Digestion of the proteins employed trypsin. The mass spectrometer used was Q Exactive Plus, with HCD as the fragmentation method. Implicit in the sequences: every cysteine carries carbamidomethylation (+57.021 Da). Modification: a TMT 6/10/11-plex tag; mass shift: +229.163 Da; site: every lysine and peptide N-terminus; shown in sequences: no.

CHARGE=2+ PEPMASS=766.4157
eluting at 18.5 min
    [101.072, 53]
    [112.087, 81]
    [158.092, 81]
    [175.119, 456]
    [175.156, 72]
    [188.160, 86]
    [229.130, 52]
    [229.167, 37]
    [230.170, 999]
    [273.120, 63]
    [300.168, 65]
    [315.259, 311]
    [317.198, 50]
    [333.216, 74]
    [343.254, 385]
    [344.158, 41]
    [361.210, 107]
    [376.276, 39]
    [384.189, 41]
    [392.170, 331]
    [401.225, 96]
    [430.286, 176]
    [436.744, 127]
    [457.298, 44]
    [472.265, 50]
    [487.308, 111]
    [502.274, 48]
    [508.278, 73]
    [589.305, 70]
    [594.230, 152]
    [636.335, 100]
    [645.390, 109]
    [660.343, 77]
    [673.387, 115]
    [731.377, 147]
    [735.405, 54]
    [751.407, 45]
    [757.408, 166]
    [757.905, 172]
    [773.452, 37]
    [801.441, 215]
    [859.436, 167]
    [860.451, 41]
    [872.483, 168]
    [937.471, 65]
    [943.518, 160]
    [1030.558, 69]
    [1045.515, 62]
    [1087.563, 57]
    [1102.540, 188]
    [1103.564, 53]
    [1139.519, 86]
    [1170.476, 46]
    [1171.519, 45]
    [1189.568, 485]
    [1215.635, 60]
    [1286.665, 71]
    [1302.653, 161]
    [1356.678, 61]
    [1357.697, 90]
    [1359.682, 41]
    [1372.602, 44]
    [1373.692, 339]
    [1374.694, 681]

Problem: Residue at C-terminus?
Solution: Arginine, written R.

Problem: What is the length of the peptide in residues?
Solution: Residue count: 13.

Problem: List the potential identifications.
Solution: LSGWQAASGQAAR
ID confidence: 0.99

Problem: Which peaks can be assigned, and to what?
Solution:
101.072  imm Q
112.087  imm R-NH3
158.092  y1-NH3
175.119  y1
229.130  y2-NH3
230.170  cleaved tag
273.120  SGQ internal
300.168  y3-NH3
315.259  a1
343.254  b1
344.158  ASGQ internal
430.286  b2
487.308  b3
502.274  y5
589.305  y6
645.390  a4
660.343  y7
673.387  b4
731.377  y8
757.408  precursor-H2O++
757.905  precursor-NH3++
773.452  a5
801.441  b5
859.436  y9
872.483  b6
943.518  b7
1030.558  b8
1045.515  y10
1087.563  b9
1102.540  y11
1189.568  y12
1215.635  b10
1286.665  b11
1357.697  b12

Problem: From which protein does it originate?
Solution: Monofunctional C1-tetrahydrofolate synthase, mitochondrial (MTHFD1L, A0A8V0XSP4), residues 28 to 40.

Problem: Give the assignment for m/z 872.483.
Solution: The ion b6 accounts for m/z 872.483: the first 6 residues (LSGWQA), charge 1+.

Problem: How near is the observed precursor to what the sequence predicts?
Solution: Compared with the calculated m/z (766.4126), the error amounts to +4.1 ppm.

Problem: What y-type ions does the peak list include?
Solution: y1, y5, y6, y7, y8, y9, y10, y11 and y12.